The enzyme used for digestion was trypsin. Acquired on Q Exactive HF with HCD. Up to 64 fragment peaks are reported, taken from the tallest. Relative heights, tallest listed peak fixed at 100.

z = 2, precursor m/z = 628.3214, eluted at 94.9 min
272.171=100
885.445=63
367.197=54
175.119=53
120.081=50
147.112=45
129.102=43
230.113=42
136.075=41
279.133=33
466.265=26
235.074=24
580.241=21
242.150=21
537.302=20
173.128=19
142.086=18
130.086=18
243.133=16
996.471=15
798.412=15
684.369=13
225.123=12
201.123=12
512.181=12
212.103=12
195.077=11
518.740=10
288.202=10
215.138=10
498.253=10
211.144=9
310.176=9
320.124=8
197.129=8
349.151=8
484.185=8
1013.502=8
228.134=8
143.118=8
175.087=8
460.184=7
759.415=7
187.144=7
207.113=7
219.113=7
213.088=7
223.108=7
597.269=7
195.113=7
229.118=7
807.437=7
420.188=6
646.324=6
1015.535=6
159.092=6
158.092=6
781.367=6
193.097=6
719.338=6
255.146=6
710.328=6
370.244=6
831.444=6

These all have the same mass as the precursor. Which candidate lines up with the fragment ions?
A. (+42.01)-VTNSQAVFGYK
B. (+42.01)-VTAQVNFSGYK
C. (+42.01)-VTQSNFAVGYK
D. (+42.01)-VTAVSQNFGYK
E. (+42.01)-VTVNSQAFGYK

(+42.01)-VTQSNFAVGYK, candidate C. Tally of matched b and y ions: 7 for A, 6 for B, 12 for C, 6 for D and 6 for E.

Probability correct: 90%
Peaks accounted for: 120.081 immonium F, 129.102 y_1-H2O, 130.086 y_1-NH3, 136.075 immonium Y, 142.086 b_1, 147.112 y_1, 212.103 int. TQ-H2O, 215.138 a_2, 219.113 int. FA, 225.123 b_2-H2O, 228.134 int. AVG, 230.113 int. TQ, 243.133 b_2, 310.176 y_2, 349.151 int. SNF, 367.197 y_3, 420.188 int. SNFA, 466.265 y_4, 498.253 y_9-H2O²⁺, 537.302 y_5, 684.369 y_6, 719.338 b_6, 798.412 y_7, 885.445 y_8, 996.471 y_9-NH3, 1013.502 y_9